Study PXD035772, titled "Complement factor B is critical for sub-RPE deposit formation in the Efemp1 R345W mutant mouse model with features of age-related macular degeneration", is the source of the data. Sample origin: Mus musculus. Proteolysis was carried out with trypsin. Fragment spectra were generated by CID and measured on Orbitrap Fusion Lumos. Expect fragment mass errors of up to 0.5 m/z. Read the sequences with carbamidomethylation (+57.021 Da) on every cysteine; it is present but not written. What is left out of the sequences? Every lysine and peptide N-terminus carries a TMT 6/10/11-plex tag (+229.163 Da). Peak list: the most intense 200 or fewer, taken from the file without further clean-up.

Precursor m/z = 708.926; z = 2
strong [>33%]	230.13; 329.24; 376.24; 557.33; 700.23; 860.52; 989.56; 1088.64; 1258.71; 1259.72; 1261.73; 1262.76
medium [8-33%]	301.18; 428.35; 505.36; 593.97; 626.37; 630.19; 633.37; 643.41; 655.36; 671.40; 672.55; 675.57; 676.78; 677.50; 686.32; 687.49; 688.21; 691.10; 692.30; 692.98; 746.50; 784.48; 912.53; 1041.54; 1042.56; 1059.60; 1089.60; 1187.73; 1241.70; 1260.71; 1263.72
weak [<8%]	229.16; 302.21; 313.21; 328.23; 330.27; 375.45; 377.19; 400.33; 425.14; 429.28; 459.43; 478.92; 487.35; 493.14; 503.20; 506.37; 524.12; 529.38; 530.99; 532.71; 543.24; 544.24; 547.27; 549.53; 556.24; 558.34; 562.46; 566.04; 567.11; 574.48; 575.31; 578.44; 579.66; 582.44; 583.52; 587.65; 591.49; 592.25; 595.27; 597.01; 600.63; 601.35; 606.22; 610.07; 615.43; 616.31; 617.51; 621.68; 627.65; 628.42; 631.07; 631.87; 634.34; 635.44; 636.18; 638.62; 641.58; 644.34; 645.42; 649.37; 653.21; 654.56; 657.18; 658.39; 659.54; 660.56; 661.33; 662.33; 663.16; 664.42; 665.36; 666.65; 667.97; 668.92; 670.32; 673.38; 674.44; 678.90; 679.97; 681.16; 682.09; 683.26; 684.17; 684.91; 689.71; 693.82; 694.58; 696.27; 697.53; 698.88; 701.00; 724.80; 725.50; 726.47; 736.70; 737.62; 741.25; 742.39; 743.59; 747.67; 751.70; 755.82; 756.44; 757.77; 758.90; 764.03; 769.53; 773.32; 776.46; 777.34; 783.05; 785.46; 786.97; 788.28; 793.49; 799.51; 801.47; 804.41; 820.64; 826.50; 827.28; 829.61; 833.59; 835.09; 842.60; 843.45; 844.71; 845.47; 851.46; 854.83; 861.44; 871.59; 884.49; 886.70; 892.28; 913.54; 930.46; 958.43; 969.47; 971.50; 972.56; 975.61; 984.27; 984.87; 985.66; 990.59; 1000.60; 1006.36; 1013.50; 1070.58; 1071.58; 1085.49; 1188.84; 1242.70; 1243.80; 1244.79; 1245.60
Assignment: VVENLQEK (confidence 0.99)
PTMs: only the fixed ones
Formula: C57[13C]8H111N13[15N]2O19
Explained intensity: 45%
Backbone bonds with an ion: 7 of 7
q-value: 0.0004
Assignments: 301.18 [a1] | 329.24 [b1] | 376.24 [y1] | 377.19 [y1 13C] | 400.33 [a2] | 428.35 [b2] | 429.28 [b2 13C] | 487.35 [y2-H2O] | 505.36 [y2] | 506.37 [y2 13C] | 529.38 [a3] | 557.33 [b3] | 558.34 [b3 13C] | 616.31 [y3-NH3] | 633.37 [y3] | 634.34 [y3 13C] | 643.41 [a4] | 671.40 [b4] | 672.55 [b4 13C] | 700.23 [parent-H2O++] | 746.50 [y4] | 747.67 [y4 13C] | 784.48 [b5] | 785.46 [b5 13C] | 843.45 [y5-NH3] | 860.52 [y5] | 861.44 [y5 13C] | 912.53 [b6] | 913.54 [b6 13C] | 971.50 [y6-H2O] | 989.56 [y6] | 990.59 [y6 13C] | 1041.54 [b7] | 1042.56 [b7 13C] | 1071.58 [y7-NH3] | 1088.64 [y7] | 1089.60 [y7 13C]